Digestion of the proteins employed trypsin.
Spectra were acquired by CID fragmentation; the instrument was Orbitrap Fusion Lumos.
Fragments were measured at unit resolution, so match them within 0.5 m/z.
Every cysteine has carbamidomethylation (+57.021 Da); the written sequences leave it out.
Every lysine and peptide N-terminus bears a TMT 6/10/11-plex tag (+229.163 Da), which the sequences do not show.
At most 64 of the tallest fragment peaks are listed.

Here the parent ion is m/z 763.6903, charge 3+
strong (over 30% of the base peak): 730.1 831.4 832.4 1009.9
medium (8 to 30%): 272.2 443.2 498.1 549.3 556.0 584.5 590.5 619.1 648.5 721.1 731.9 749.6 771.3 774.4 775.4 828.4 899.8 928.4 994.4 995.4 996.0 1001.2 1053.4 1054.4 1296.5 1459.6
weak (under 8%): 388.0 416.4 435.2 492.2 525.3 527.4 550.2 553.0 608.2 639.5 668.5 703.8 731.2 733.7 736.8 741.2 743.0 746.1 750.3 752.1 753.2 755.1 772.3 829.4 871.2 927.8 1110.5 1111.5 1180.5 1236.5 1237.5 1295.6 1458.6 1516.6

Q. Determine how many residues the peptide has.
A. 20 residues in total.

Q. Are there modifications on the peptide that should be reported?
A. Yes, the following: oxidation on M2.

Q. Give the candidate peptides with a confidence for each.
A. SM[Oxidation]GSYGPQGGQYGPQGGYPR
Estimated confidence: 99%
Alternative assignments: none in contention

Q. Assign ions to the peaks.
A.
mz,ion
730.1,b12²⁺
1009.9,b18²⁺
831.4,y8
832.4,y8 M+1
648.5,b11²⁺
272.2,y2
774.4,y7
994.4,y9
556.0,b9²⁺
549.3,y5
828.4,b6
995.4,y9 M+1
619.1,y12²⁺
1053.4,b8
498.1,y9²⁺
899.8,b16²⁺
771.3,b5
584.5,b10²⁺
775.4,y7 M+1
590.5,y11²⁺
749.6,b13-H2O²⁺
1054.4,b8 M+1
829.4,b6 M+1
1458.6,b12
1295.6,b11
550.2,y5 M+1
492.2,y4
435.2,y3
608.2,b4
1110.5,b9
416.4,y8²⁺
772.3,b5 M+1
927.8,b17²⁺
1236.5,y12

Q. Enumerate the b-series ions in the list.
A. b4, b5, b6, b8, b9, b10, b11, b12, b16, b17 and b18.